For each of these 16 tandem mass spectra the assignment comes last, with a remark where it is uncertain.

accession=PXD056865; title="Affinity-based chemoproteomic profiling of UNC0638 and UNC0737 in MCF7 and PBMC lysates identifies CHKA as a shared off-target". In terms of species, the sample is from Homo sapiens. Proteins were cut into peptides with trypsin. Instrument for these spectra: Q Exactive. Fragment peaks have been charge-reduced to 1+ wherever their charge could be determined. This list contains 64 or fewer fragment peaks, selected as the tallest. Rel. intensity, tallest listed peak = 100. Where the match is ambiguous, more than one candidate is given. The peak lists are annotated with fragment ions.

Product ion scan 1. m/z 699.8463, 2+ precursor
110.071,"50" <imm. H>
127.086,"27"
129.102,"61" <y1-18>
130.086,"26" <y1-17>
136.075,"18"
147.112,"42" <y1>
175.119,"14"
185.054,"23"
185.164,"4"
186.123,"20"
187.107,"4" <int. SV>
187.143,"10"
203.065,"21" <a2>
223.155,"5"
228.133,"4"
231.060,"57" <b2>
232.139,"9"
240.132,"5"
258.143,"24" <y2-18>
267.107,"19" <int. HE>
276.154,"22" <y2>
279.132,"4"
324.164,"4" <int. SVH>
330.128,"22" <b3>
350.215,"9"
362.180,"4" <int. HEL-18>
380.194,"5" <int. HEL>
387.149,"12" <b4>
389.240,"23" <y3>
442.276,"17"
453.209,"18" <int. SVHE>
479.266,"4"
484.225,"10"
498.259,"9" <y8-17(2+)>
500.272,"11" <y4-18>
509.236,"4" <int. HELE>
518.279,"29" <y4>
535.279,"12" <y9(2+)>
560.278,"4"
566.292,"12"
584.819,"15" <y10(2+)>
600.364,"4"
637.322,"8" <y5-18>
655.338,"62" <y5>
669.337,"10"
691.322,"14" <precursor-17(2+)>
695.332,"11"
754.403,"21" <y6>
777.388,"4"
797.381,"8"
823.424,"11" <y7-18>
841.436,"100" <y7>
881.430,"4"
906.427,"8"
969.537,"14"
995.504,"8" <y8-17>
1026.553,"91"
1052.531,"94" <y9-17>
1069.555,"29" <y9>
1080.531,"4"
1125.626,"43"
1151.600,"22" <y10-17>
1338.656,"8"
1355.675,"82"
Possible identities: {"DDVGK[Carbamyl]SVHELEK": "90%"}
Bond coverage: 10 of 11 | Neutral mass: 1397.678 Da

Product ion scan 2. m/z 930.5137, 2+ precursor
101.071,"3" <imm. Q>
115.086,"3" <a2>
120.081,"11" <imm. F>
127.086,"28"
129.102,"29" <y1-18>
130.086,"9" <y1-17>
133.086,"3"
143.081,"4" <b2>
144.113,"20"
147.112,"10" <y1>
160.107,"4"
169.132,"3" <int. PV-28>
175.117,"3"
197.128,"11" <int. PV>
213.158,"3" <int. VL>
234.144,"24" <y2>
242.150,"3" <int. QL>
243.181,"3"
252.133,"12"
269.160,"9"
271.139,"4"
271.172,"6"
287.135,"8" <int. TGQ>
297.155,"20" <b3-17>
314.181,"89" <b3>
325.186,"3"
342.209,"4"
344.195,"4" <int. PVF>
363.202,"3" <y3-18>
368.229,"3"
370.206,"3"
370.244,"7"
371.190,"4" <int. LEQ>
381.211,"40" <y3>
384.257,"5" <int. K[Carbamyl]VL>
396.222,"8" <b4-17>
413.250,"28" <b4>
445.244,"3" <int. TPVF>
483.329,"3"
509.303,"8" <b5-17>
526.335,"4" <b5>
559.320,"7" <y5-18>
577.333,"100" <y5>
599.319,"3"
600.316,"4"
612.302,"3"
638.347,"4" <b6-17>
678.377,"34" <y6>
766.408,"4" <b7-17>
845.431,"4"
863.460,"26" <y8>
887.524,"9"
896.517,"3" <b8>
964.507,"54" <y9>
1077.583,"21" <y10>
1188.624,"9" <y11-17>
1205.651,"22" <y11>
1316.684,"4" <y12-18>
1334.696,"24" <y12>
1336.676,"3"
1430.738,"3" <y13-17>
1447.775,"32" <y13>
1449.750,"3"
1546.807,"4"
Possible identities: {"AAK[Carbamyl]VLEQLTGQTPVFSK": "90%"}
Bond coverage: 13 of 16 | Neutral mass: 1859.013 Da

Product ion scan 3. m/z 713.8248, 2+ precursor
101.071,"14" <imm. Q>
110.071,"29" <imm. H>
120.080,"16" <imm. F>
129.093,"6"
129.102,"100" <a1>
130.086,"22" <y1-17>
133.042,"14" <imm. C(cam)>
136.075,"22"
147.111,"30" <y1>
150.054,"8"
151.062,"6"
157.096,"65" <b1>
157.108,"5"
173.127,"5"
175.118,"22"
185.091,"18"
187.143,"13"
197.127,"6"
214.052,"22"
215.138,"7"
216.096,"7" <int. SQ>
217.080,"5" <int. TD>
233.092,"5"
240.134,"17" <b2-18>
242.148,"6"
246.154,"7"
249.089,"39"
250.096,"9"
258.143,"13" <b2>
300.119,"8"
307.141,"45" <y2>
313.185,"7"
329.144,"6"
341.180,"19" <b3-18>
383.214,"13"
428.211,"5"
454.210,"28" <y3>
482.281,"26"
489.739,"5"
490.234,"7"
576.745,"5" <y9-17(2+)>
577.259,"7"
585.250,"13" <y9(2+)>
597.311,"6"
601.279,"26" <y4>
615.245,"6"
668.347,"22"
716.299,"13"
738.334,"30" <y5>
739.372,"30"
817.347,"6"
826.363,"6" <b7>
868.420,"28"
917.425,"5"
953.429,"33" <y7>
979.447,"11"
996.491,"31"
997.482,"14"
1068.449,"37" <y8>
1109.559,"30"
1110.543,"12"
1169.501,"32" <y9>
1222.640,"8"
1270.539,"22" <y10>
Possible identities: {"[Carbamyl]-LTTDSQHFFC[Carbamidomethyl]K": "90%"}
Bond coverage: 9 of 10 | Neutral mass: 1425.635 Da

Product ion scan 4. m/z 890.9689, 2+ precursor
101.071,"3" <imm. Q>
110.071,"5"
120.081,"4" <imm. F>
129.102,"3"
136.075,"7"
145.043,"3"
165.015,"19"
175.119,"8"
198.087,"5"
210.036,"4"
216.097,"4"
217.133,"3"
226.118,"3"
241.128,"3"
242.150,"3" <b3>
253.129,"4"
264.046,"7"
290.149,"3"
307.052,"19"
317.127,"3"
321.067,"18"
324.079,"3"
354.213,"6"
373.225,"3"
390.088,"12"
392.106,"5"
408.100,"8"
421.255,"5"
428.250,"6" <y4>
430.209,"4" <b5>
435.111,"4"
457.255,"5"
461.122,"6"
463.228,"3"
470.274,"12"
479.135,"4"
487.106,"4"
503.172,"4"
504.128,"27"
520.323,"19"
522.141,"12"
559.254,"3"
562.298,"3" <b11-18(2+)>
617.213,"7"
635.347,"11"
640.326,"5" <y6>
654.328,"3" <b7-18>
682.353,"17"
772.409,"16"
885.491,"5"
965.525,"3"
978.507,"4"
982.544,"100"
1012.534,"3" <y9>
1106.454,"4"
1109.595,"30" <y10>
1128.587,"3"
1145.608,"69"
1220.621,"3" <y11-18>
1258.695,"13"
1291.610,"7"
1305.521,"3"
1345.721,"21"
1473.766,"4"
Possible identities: {"LGAGMLEPPFKPDPQAI": "85%"}
Bond coverage: 6 of 16 | Neutral mass: 1779.923 Da

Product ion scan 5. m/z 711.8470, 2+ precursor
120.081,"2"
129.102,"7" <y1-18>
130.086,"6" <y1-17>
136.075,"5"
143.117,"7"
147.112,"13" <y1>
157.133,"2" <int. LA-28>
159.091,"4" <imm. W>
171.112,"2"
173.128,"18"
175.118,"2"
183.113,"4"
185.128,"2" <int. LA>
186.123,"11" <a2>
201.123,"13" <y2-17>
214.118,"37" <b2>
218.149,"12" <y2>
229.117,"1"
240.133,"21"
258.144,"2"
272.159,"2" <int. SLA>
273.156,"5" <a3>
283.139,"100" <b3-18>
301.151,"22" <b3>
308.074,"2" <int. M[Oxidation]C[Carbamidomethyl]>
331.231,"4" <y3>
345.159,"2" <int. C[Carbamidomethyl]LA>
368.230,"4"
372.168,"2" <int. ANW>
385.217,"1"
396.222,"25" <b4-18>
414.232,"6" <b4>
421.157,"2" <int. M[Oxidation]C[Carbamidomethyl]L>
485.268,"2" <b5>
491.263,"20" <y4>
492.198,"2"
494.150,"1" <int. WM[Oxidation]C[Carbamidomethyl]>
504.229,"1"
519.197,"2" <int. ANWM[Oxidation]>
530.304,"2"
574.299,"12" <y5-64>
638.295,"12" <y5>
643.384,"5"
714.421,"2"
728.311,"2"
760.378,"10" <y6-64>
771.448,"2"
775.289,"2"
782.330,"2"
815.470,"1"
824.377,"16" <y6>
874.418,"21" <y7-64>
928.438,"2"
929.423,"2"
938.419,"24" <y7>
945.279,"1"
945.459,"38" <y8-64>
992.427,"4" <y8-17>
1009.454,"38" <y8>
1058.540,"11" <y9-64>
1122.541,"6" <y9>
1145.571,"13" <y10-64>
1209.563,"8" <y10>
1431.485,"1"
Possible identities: {"[Carbamyl]-GISLANWM[Oxidation]C[Carbamidomethyl]LAK": "85%"}
Bond coverage: 10 of 11 | Neutral mass: 1421.679 Da

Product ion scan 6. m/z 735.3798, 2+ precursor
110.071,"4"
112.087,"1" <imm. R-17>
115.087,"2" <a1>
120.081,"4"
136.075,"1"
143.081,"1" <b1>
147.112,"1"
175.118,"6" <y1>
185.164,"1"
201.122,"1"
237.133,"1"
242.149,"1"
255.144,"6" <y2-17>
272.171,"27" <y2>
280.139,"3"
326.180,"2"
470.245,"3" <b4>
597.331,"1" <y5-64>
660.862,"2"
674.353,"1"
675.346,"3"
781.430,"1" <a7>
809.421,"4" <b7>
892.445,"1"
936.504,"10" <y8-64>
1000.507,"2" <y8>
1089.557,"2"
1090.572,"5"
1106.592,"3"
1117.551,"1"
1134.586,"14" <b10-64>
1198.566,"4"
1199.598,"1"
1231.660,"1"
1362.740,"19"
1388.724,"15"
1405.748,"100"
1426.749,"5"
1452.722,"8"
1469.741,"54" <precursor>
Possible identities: {"[Carbamyl]-VNGRPLEM[Oxidation]IEPR": "40%"}
Neutral mass: 1468.745 Da

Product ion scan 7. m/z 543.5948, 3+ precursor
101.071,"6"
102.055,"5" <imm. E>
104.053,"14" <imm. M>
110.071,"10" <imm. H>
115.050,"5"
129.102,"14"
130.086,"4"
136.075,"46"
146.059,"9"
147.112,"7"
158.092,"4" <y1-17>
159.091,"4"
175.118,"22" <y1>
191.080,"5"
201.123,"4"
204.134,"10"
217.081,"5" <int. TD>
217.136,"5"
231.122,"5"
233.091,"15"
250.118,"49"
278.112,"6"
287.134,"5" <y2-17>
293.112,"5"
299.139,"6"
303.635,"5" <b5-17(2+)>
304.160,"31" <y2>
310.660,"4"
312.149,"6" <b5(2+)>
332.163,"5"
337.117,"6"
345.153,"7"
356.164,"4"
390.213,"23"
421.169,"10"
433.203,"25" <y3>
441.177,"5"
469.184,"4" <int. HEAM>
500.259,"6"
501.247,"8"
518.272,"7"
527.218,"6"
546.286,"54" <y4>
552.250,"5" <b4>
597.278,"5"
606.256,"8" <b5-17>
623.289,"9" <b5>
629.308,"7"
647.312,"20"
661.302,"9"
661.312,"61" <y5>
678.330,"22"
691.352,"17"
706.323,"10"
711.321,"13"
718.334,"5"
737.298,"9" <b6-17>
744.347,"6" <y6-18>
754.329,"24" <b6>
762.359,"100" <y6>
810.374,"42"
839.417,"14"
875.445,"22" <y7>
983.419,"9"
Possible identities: {"NK[Carbamyl]HEAMITDLEER": "65%", "[Carbamyl]-NKHEAMITDLEER": "20%"}
Neutral mass: 1627.763 Da

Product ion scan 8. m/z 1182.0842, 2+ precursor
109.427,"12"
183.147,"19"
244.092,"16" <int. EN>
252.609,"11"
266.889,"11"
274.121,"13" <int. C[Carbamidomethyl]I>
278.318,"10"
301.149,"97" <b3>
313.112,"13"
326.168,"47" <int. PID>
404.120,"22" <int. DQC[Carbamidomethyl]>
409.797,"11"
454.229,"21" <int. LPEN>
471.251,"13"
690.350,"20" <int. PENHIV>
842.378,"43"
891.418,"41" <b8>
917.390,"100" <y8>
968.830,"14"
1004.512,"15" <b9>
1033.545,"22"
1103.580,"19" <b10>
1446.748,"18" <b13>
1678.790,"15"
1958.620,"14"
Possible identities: {"[Carbamyl]-SLGLPENHIVFPVPIDQC[Carbamidomethyl]IDG": "35%"}
Neutral mass: 2362.154 Da

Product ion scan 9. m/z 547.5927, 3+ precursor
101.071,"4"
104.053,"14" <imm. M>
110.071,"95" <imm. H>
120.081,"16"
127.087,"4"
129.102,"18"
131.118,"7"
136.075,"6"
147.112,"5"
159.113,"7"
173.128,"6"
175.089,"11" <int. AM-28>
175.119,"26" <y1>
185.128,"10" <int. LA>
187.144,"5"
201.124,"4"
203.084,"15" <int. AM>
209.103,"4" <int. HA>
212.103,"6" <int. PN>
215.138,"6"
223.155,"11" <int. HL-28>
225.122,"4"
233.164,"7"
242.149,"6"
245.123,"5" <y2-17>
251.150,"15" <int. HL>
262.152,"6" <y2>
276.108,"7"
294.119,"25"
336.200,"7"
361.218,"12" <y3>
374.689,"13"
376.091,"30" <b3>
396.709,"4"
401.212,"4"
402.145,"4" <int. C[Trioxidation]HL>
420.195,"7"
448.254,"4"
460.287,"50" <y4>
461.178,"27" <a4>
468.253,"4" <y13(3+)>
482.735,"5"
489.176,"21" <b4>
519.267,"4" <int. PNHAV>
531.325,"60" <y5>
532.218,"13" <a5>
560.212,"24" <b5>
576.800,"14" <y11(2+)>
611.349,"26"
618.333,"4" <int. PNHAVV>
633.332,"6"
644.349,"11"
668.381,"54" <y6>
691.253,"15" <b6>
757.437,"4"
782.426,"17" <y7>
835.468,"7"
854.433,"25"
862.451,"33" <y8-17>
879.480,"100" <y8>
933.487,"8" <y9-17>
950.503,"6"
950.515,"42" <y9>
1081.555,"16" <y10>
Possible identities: {"SC[Trioxidation]HLAMAPNHAVVSR": "85%"}
Bond coverage: 13 of 14 | Neutral mass: 1639.756 Da

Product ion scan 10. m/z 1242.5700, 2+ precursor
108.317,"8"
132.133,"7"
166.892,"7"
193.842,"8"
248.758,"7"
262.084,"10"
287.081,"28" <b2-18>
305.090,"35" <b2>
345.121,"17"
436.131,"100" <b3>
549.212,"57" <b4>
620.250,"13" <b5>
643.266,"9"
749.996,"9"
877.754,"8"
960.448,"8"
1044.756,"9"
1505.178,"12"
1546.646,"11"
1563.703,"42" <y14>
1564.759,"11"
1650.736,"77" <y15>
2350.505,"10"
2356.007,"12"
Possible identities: {"[Carbamyl]-TC[Carbamidomethyl]MIATISPGMASC[Carbamidomethyl]ENTLNTLR": "40%"}
Neutral mass: 2483.125 Da

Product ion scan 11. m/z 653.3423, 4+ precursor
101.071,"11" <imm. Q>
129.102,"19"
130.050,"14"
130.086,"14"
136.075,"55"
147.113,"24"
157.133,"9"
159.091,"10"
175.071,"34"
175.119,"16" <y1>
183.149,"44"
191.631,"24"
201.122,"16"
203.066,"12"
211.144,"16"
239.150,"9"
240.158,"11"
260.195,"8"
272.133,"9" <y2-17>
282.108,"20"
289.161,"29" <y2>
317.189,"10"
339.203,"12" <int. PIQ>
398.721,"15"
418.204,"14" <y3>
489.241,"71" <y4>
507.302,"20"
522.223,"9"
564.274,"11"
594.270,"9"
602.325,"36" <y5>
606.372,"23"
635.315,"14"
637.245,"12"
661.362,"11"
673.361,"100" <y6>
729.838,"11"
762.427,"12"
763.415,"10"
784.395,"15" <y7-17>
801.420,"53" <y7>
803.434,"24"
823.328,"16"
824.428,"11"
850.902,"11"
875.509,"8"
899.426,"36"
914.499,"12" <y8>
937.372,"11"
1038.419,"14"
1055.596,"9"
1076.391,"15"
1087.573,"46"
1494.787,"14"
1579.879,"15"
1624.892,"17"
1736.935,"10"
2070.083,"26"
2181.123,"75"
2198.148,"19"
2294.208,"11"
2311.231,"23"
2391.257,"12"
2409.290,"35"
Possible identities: {"GPPVSC[Carbamidomethyl]IKRDSPIQC[Carbamidomethyl]IQAIAENR as its M+1 isotope": "90%"}
Bond coverage: 8 of 22 | Neutral mass: 2609.340 Da (M+1 peak)

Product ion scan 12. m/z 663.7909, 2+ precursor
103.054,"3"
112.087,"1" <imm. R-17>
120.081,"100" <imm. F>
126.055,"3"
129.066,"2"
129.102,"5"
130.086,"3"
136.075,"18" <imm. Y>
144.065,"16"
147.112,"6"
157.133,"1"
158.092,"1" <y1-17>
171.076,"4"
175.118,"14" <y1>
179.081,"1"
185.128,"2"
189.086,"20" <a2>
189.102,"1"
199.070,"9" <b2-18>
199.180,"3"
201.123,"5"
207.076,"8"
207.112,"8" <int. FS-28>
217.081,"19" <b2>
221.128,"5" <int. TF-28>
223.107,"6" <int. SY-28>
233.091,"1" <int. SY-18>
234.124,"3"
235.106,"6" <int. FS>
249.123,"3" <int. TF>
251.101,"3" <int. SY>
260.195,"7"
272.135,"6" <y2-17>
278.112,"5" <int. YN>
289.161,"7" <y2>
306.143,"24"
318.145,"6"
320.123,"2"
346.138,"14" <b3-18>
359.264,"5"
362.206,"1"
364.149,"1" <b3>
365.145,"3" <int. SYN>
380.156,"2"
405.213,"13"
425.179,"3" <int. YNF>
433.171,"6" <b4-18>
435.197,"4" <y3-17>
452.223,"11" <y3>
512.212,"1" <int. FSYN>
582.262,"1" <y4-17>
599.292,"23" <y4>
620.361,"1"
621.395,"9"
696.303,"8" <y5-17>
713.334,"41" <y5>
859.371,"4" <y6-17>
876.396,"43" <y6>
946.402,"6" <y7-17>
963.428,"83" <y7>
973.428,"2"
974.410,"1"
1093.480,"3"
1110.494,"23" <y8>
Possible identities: {"DTFSYNFYNR": "99%"}
Bond coverage: 8 of 9 | Neutral mass: 1325.567 Da

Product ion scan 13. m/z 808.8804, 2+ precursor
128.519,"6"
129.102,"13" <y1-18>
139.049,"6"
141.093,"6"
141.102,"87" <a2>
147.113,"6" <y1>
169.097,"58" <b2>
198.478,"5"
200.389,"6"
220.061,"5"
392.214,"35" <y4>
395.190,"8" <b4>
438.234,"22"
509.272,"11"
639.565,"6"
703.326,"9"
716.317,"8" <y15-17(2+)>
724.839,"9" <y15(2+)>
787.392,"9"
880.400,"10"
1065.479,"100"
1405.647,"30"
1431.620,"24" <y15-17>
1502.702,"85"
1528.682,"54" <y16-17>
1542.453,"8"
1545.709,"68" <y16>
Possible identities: {"APPERGGAGTSQ[Deamidated]DGTSK": "70%", "APPERGGAGTSQDGTSK as its M+1 isotope": "5%"}
Neutral mass: 1615.746 Da

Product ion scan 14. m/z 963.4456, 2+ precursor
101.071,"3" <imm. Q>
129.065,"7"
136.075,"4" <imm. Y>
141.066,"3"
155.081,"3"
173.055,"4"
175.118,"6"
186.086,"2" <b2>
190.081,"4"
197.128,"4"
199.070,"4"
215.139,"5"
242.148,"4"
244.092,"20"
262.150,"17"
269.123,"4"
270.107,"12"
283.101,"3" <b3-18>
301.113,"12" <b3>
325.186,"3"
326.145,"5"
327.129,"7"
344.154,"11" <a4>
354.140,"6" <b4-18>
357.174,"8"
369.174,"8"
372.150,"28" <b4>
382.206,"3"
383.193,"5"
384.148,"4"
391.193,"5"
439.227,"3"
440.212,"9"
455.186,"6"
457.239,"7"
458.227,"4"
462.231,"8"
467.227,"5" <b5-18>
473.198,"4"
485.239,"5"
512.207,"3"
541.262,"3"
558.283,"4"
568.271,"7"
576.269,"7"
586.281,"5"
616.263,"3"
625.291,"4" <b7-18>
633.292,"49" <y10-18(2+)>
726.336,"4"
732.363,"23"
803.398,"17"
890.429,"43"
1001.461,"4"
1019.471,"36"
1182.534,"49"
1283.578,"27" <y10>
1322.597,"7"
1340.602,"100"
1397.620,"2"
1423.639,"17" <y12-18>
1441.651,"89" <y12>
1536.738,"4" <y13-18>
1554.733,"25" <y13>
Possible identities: {"ANDAIASAC[Carbamidomethyl]LYIAC[Carbamidomethyl]RQE": "85%"}
Bond coverage: 5 of 16 | Neutral mass: 1924.877 Da

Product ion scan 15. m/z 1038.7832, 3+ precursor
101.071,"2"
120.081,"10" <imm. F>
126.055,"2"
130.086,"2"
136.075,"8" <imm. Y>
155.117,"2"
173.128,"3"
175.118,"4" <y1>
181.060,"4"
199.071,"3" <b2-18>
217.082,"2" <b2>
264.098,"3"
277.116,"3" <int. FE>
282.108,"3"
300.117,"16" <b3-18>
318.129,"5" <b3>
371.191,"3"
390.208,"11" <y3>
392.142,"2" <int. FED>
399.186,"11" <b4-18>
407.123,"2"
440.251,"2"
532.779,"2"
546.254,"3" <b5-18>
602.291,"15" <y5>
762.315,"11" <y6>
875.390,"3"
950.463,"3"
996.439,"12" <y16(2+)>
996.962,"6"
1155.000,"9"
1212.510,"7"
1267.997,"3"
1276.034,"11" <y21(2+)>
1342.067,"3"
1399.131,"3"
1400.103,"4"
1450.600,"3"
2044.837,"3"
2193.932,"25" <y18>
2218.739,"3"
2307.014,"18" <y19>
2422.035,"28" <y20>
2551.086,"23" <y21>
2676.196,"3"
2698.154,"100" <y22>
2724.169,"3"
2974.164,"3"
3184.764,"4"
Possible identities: {"ESTVFEDLSDEAERD[Dehydrated]EYELLC[Carbamidomethyl]PDNTR": "60%", "ESTVFEDLSDE[Dehydrated]AERDEYELLC[Carbamidomethyl]PDNTR": "5%", "ESTVFEDLSDEAE[Dehydrated]RDEYELLC[Carbamidomethyl]PDNTR": "5%", "ESTVFEDLSDEAERDE[Dehydrated]YELLC[Carbamidomethyl]PDNTR": "5%"}
Neutral mass: 3113.328 Da

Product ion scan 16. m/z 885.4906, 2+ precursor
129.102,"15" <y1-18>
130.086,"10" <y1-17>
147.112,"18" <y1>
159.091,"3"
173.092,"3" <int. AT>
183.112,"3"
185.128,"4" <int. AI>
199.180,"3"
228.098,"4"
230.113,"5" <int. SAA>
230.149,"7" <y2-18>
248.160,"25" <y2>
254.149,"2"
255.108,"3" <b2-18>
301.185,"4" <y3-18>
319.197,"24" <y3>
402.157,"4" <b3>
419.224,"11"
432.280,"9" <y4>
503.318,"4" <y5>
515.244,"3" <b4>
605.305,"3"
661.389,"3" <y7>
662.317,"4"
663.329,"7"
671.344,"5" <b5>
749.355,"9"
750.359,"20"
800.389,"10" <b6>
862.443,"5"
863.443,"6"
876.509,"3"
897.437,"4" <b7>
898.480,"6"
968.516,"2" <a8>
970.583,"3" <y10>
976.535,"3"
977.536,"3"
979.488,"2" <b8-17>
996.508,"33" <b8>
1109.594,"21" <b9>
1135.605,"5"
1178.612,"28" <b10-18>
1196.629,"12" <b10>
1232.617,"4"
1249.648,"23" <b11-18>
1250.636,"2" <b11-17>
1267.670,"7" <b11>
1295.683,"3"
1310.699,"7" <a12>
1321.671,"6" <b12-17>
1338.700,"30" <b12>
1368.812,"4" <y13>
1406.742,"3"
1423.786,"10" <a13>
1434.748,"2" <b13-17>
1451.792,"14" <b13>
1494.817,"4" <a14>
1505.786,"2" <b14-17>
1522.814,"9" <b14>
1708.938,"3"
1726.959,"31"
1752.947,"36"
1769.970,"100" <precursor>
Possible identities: {"[Carbamyl]-TQELREPVLSAAIATK": "80%"}
Neutral mass: 1768.967 Da